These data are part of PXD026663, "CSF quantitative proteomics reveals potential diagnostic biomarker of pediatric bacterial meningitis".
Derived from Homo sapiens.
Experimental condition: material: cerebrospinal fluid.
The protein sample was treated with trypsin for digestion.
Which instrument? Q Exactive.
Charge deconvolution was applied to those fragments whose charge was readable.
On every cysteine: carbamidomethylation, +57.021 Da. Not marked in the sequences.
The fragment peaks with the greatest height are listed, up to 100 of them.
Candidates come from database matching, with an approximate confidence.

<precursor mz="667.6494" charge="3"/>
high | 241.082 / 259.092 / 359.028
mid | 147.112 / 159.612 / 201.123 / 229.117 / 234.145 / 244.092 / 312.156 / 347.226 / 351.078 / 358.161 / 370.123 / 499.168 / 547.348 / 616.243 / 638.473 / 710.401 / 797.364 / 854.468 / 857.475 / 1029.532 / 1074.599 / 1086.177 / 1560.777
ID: EEEEVLDQGDFYSLLSK (confidence 0.99)
Elemental formula: C88H133N19O34; Calculated mass: 1999.9262 Da; Error: +0.1 ppm; Matched intensity: 63%; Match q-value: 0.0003; From protein: Peptidyl-glycine alpha-amidating monooxygenase (PAM, P19021); Protein positions: 380-396; Precursor neutral mass: 1999.926 Da
Matched peaks: [(147.112, "y1"), (201.123, "internal-SL"), (229.117, "internal-EV"), (234.145, "y2"), (241.082, "b2-H2O"), (244.092, "internal-DQ"), (259.092, "b2"), (347.226, "y3"), (358.161, "internal-EEV"), (370.123, "b3-H2O"), (499.168, "b4-H2O"), (547.348, "y5"), (616.243, "b5"), (710.401, "y6"), (857.475, "y7"), (1029.532, "y9")]